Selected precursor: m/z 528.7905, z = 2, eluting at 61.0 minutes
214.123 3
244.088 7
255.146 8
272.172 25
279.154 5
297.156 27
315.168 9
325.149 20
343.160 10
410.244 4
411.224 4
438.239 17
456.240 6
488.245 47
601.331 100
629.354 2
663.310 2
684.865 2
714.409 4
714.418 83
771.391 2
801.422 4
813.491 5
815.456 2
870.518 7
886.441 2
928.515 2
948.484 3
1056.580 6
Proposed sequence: EGGVILSEPR
Certainty: 99%
Mods: none
Theoretical neutral mass: 1055.5611 Da
Mass error: +5.0 ppm
Intensity explained: 83%
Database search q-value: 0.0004
Source protein: Large ribosomal subunit protein uL18m (mrpl18.L, Q7T0R5)
Location: 162-171
Species: Xenopus laevis
Neutral mass: 1055.566 Da
Ion assignments:
  272.172 y_2
  488.245 y_4
  601.331 y_5
  714.418 y_6
  813.491 y_7
  870.518 y_8
  244.088 b_3
  343.160 b_4
  456.240 b_5
  255.146 y_2-NH3
  325.149 b_4-H2O
  438.239 b_5-H2O
  315.168 a_4

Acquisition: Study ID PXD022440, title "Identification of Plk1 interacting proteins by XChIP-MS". Taxon: Xenopus laevis. Recorded for this sample: material: chromatin immunoprecipitate from sperm nuclei replicated in egg extract; extract: formaldehyde cross-linked chromatin immunoprecipitation, in-gel tryptic digest. The proteins were cleaved with trypsin. For these measurements the instrument was TripleTOF 4600.